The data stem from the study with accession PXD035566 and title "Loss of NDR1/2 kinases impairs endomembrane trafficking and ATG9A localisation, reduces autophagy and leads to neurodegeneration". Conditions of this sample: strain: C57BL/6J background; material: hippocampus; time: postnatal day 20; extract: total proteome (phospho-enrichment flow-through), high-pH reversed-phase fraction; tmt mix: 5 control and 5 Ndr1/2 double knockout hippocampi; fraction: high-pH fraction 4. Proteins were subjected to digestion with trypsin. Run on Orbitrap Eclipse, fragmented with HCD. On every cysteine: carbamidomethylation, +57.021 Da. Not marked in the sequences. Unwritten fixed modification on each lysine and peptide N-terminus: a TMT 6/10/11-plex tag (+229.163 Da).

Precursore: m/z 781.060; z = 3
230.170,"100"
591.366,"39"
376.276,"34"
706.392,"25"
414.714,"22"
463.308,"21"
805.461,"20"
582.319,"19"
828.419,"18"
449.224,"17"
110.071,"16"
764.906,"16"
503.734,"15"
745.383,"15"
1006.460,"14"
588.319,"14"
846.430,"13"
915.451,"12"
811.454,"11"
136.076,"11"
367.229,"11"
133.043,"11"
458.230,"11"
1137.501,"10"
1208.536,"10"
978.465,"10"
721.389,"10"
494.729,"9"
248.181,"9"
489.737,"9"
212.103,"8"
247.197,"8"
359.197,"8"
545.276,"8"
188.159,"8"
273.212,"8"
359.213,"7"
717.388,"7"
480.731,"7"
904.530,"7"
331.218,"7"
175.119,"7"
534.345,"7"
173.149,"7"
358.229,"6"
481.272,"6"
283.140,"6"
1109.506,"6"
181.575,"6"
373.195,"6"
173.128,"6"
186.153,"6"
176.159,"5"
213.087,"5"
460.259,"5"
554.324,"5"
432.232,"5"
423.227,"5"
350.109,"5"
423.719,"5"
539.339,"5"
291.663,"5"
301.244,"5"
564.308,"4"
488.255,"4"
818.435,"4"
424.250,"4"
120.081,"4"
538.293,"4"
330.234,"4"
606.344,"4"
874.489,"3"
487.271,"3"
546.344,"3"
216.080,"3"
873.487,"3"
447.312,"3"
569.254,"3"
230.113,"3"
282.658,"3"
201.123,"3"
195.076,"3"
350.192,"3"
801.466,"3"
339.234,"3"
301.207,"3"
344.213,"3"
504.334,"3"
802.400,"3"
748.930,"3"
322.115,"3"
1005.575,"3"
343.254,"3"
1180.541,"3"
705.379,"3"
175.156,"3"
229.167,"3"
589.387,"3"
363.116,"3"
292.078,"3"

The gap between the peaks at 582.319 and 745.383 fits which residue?
The gap comes to 163.064. The residue that fits is tyrosine (Y), residue mass 163.063.

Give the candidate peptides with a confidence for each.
{"HGGTYTCMAQTVVDGASK": "confident, 99%"}

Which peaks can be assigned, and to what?
- y1 +K, 376.276
- y2 +S, 463.308
- y3 +A, 534.345
- y4 +G, 591.366
- y5 +D, 706.392
- y6 +V, 805.461
- y7 +V, 904.530
- y8 +T, 1005.575
- b1 +H, 367.229
- b2 +G, 424.250
- b3 +G, 481.272
- b4 +T, 582.319
- b4++, 291.663
- b5 +Y, 745.383
- b5++, 373.195
- b6 +T, 846.430
- b6++, 423.719
- b7 +C, 1006.460
- b7++, 503.734
- b8 +M, 1137.501
- b8++, 569.254
- b9 +A, 1208.536
- b4-H2O, 564.308
- b4-H2O++, 282.658
- b6-H2O, 828.419
- b6-H2O++, 414.714
- b7-H2O++, 494.729
- a1, 339.234
- a4, 554.324
- a5, 717.388
- a6, 818.435
- a7, 978.465
- a8, 1109.506
- a9, 1180.541
- TV-CO internal, 173.128
- TV internal, 201.123
- QT-H2O internal, 212.103
- QT internal, 230.113
- CM internal, 292.078
- CMA internal, 363.116
- immonium H, 110.071
- immonium C(cam), 133.043
- immonium Y, 136.076
- whole tag, 230.170